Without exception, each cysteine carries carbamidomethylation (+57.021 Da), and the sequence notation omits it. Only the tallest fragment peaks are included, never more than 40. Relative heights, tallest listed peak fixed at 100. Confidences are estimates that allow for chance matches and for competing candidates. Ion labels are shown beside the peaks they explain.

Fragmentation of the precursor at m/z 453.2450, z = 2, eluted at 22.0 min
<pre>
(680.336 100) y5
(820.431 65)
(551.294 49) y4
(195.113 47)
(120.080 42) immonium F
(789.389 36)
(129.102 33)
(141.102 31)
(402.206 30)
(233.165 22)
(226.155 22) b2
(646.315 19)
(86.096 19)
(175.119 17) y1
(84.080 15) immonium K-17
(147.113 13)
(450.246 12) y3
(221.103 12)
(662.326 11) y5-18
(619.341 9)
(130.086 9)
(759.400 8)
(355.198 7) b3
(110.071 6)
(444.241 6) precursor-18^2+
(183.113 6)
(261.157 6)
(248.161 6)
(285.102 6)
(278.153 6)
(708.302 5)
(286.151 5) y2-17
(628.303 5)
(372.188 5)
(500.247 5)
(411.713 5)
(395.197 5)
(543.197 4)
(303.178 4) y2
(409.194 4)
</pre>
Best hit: (+26)-AKETFQR, 80%; alternatively anything else, 20%

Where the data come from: The sample under study is from Prevotella intermedia ATCC 25611 = DSM 20706. Recorded for this sample: strain: ATCC 25611. Enzyme used for proteolysis: trypsin. The instrument in this experiment was Orbitrap Fusion Lumos.